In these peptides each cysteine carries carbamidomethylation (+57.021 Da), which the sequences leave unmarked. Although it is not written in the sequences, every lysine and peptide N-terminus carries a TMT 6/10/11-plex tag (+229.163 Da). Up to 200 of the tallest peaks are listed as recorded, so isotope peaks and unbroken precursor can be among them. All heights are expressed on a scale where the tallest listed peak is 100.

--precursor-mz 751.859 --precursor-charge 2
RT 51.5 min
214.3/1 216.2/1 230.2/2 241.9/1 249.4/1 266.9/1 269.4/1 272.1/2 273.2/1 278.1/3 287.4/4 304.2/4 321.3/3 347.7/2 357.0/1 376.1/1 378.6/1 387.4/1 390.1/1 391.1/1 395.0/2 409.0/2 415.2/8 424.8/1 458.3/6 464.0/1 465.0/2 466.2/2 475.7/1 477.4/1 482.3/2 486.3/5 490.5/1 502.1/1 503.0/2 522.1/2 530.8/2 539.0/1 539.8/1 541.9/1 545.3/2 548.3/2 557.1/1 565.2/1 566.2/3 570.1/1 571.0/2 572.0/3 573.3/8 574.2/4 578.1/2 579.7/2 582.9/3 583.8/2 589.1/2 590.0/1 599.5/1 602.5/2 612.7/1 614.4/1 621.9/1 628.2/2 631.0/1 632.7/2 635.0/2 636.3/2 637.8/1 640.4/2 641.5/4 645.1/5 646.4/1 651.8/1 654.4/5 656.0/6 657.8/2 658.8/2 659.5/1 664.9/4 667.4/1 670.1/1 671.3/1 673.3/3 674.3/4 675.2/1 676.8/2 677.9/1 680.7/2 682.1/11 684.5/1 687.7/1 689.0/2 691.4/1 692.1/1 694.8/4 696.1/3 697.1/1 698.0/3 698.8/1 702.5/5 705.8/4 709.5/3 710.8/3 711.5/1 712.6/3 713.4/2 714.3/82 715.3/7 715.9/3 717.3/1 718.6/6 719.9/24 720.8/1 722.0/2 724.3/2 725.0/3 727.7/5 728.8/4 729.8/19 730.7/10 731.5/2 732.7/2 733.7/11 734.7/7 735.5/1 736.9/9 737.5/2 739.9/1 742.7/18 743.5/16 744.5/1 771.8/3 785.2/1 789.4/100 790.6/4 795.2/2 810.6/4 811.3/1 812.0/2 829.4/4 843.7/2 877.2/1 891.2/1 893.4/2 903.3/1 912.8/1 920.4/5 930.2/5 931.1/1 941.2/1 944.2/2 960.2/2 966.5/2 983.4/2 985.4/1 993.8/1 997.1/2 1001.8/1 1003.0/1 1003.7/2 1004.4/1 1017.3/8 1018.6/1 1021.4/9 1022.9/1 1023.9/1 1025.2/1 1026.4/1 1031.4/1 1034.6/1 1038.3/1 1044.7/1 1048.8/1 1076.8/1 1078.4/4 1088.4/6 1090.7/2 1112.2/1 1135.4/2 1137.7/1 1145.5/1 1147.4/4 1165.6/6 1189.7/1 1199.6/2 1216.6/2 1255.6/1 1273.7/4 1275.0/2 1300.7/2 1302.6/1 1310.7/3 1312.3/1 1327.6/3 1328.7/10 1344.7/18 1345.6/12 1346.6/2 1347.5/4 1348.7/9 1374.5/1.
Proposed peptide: GQASTDMTGSYR, 99%
PTMs: only the fixed ones | Bonds covered: 9 of 11 | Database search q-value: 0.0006 | Neutral mass: 1501.703 Da | Termini: one end was not made by the enzyme | Residues the ladder does not order: G1-Q2, S10-Y11
Fragment annotation:
* 415.2 = b2+
* 482.3 = y4+
* 486.3 = b3+
* 566.2 = y5-NH3+
* 573.3 = b4+
* 574.2 = b4+ iso1
* 674.3 = b5+
* 675.2 = b5+ iso1
* 714.3 = y6+
* 715.3 = y6+ iso1
* 742.7 = p-H2O++
* 789.4 = b6+
* 790.6 = b6+ iso1
* 829.4 = y7+
* 920.4 = b7+
* 1017.3 = y9+
* 1021.4 = b8+
* 1078.4 = b9+
* 1088.4 = y10+
* 1147.4 = b10-H2O+
* 1328.7 = b11+

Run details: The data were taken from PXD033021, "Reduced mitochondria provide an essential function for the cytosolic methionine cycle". The sample comes from Paratrimastix pyriformis. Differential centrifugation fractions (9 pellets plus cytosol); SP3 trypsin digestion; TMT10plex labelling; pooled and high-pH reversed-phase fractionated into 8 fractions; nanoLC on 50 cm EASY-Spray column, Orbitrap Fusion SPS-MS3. The sample: material: cells; tmt channels: differential centrifugation subcellular fractions (LOPIT). Protein cleavage by trypsin. Instrument used: Orbitrap Fusion. Fragmentation used: CID. Fragment m/z values are accurate only to about 0.5.